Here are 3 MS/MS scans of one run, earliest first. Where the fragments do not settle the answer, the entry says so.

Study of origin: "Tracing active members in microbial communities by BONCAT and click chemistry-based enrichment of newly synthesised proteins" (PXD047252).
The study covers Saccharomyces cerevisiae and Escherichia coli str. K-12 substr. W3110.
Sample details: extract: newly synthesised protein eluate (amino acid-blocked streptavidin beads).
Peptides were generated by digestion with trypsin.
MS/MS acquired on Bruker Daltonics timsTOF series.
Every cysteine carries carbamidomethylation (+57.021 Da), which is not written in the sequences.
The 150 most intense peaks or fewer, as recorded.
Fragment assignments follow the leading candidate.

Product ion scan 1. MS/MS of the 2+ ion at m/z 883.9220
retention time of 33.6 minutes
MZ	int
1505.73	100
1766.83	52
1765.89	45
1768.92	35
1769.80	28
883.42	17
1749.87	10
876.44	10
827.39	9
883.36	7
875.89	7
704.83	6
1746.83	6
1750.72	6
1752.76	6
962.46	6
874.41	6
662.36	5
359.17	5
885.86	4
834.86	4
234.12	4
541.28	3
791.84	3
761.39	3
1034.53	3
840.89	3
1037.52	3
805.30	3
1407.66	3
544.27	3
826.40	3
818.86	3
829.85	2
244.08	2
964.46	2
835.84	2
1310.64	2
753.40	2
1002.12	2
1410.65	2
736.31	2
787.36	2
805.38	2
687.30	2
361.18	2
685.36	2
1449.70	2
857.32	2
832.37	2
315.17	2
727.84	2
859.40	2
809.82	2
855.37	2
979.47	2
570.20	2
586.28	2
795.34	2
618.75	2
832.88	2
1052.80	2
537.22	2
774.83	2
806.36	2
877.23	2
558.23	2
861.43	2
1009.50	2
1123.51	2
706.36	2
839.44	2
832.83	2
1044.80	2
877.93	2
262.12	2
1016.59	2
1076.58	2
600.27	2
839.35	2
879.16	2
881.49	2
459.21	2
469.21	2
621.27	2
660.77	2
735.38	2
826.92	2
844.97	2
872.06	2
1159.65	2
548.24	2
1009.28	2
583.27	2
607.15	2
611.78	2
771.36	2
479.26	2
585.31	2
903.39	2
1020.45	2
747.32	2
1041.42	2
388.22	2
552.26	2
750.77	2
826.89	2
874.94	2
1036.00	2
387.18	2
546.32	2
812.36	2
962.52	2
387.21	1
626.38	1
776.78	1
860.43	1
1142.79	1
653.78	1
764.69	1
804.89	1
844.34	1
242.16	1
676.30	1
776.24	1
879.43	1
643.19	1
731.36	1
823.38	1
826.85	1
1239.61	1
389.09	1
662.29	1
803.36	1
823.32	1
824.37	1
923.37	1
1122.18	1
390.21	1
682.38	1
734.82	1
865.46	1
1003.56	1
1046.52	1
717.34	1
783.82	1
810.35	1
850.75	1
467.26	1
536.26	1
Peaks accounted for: no assignments
Best match: not identified
Neutral mass: 1765.829 Da

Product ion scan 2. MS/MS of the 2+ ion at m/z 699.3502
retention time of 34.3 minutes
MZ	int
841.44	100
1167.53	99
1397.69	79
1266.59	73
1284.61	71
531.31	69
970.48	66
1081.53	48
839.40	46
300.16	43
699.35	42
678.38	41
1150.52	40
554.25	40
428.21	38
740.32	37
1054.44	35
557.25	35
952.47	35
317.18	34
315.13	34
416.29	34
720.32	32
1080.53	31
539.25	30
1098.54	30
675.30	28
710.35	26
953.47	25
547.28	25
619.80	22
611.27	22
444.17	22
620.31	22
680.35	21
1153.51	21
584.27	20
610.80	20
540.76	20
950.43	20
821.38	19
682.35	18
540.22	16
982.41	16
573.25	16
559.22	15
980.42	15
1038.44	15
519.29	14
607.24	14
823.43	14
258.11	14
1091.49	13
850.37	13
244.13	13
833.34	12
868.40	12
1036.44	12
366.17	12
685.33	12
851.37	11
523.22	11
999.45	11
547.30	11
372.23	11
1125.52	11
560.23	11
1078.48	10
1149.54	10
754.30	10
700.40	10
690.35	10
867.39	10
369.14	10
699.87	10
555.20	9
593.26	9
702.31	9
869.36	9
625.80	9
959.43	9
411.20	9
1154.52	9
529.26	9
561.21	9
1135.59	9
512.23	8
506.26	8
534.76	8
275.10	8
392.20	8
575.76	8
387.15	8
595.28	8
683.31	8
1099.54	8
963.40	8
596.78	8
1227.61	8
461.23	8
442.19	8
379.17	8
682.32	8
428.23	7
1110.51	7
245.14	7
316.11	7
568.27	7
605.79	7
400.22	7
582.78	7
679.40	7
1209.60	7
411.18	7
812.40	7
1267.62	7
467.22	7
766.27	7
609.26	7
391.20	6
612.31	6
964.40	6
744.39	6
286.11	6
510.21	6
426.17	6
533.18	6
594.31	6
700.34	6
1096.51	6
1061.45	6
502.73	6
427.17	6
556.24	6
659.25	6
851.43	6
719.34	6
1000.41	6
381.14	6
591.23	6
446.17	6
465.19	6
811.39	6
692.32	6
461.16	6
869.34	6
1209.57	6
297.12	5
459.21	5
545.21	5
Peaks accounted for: 416.29 y4; 531.31 y5 +D; 678.38 y6 +F; 841.44 y7 +Y; 970.48 y8 +E; 1098.54 y9 +Q; 1284.61 y11 +GE; 300.16 b3 +IGE; 428.21 b4 +Q; 557.25 b5 +E; 720.32 b6 +Y; 867.39 b7 +F; 982.41 b8 +D; 1110.51 b9 +K; 1167.53 b10 +G; 584.27 b10 2+; 1266.59 b11 +V; 823.43 y7-H2O; 952.47 y8-H2O; 1080.53 y9-H2O; 1081.53 y9-NH3; 540.76 y9-H2O 2+; 1209.57 y10-H2O; 605.79 y10-NH3 2+; 411.18 b4-NH3; 539.25 b5-H2O; 540.22 b5-NH3; 702.31 b6-H2O; 850.37 b7-NH3; 1150.52 b10-NH3; 575.76 b10-NH3 2+; 400.22 a4; 690.35 prec-H2O 2+; 699.35 prec 2+; 1397.69 prec; 244.13 DK internal; 258.11 EQ internal; 297.12 GEQ-H2O internal; 315.13 GEQ internal; 369.14 EQE-H2O internal; 387.15 EQE internal; 426.17 YFD internal; 444.17 GEQE internal; 555.20 EYFD internal; 851.37 b7-NH3 M+1; 953.47 y8-H2O M+1; 1099.54 y9 M+1
Best match: IGEQEYFDKGVL [almost certain]
Theoretical neutral mass: 1396.6874 Da | Precursor error: -1.1 ppm | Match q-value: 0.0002 | Organism: Escherichia coli | Neutral mass: 1396.686 Da

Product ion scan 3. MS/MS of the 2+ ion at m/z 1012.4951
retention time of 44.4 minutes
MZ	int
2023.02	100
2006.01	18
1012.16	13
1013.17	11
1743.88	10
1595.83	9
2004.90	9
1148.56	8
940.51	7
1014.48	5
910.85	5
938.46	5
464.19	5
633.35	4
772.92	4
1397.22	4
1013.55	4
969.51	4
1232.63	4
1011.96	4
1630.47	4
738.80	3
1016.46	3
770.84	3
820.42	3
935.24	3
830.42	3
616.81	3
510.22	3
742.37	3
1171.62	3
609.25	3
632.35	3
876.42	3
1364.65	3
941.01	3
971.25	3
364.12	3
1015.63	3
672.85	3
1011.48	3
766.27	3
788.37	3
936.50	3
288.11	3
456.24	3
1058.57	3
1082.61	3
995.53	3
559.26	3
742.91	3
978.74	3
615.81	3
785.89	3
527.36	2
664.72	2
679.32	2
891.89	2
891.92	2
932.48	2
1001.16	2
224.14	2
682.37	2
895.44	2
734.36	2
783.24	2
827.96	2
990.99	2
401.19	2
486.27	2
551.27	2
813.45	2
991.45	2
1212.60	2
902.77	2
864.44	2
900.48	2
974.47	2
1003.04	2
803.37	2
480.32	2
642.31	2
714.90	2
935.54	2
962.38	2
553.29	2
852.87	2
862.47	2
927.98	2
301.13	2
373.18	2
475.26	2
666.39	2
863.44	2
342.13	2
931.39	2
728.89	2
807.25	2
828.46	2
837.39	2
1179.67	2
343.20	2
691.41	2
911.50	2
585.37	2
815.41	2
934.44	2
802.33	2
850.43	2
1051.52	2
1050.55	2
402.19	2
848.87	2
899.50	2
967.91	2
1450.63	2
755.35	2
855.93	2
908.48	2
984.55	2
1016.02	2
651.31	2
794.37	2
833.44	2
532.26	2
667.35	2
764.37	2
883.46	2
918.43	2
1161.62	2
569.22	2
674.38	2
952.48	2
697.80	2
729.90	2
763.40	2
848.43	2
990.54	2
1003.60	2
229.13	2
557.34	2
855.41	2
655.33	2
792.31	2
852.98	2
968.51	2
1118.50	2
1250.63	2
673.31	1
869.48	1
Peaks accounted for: 794.37 y7; 1051.52 y10 +GSI; 1148.56 y11 +P; 895.44 y17 2+; 876.42 b8; 559.26 b11 2+ +PGS; 615.81 b12 2+ +I; 728.89 b14 2+ +IL; 1743.88 b17 +SAE; 1212.60 b12-H2O; 763.40 b15-H2O 2+; 863.44 b17-H2O 2+
Best match: YAGQDKVNPGSIILSAEMM [about even]
Neutral mass: 2022.976 Da